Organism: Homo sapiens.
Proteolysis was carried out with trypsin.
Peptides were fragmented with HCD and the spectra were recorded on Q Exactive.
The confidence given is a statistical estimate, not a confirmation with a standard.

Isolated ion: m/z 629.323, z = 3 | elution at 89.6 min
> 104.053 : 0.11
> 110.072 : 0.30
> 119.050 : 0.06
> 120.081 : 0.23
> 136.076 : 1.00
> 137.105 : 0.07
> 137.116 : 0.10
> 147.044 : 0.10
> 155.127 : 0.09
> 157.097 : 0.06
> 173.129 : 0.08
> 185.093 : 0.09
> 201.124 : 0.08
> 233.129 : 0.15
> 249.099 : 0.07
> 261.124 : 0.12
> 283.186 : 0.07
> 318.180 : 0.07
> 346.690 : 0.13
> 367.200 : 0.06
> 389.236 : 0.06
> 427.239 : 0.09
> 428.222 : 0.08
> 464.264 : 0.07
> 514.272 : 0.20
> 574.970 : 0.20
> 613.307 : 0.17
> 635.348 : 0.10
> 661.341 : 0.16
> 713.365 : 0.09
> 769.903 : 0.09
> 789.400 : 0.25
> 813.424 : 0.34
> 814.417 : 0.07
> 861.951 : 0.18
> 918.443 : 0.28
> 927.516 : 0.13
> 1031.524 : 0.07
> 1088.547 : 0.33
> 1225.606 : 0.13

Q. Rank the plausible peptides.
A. {"YPSLSLHGIEGAFSGSGAK[+8.0142]": "near certain"}

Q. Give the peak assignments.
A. Imm-H (110.072) | Imm-F (120.081) | Imm-Y (136.076) | y1-H2O (137.116) | y1 (155.127) | internal PS-CO (157.097) | internal SL-CO (173.129) | internal PS (185.093) | internal SL (201.124) | a2 (233.129) | b2 (261.124) | y3 (283.186) | y5 (427.239) | b8²⁺ (428.222) | y6 (514.272) | y18³⁺ (574.970) | internal PSLSLH (635.348) | y7 (661.341) | y15²⁺ (713.365) | y16²⁺ (769.903) | y9 (789.400) | y17²⁺ (813.424) | y18²⁺ (861.951) | y10 (918.443) | y11 (1031.524) | y12 (1088.547)